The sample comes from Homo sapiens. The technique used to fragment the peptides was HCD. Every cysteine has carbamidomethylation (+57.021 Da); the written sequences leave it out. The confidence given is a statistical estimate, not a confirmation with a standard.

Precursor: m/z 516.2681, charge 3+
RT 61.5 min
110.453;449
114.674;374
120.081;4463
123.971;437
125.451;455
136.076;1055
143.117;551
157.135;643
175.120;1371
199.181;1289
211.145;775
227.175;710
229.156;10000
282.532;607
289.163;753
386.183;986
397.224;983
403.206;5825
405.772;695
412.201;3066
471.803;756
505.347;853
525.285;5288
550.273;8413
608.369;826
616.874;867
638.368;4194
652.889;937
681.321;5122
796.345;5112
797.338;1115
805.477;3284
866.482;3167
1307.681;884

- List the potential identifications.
  LPWQLLDMFNNR
Confidence: 99%

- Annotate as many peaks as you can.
  120.081 → immonium F
175.120 → y_1
199.181 → internal LL-CO
211.145 → b_2
227.175 → internal LL
289.163 → y_2
386.183 → y_3-NH3
397.224 → b_3
403.206 → y_3
412.201 → internal PWQ
525.285 → b_4
550.273 → y_4
638.368 → b_5
681.321 → y_5
796.345 → y_6
866.482 → b_7

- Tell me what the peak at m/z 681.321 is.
  The m/z 681.321 peak is y_5, meaning the last 5 residues (MFNNR), charge 1+.